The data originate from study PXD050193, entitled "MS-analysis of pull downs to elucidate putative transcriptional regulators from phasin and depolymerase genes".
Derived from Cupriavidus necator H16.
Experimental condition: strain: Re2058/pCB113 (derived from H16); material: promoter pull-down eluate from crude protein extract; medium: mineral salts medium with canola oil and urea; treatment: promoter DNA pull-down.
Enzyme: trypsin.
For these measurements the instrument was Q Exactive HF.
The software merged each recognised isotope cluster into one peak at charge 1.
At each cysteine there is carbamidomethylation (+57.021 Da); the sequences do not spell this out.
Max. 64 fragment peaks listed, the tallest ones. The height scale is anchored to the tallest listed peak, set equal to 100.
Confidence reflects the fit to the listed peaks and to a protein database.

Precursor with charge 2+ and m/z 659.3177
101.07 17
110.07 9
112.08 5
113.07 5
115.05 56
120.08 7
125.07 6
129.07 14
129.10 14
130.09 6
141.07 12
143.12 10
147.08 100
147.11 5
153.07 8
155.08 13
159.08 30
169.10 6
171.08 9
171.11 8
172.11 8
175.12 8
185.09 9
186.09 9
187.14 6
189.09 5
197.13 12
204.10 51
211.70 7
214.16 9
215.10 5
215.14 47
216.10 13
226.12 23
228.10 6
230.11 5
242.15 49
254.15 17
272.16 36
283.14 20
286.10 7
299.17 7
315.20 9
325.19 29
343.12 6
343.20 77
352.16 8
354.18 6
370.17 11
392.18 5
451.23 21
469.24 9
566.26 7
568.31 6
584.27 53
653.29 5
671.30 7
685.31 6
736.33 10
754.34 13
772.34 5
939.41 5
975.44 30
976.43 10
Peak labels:
147.08: y2 +GA
204.10: y3 +G
392.18: y5 +ST
975.44: y12
129.07: b2 +AG
242.15: b3 +I
343.20: b4 +T
568.31: b7 +PGA
186.09: y3-H2O
325.19: b4-H2O
101.07: a2
214.16: a3
315.20: a4
216.10: internal-AGS
226.12: internal-PGA
254.15: internal-GIT-H2O
272.16: internal-GIT
283.14: internal-PGAG
370.17: internal-PGAGS
469.24: internal-PGAGSV
Candidates:
  AGITPGAGSVDSTGGA (prob. 0.90)
Mods: none | Formula: C53H88N16O23 | Calculated monoisotopic mass: 1316.6208 Da | Precursor error: +0.0 ppm | Intensity explained: 51% | Order taken from the database: A1-G2, P5-A7, G8-D11, S12-T13, G15-A16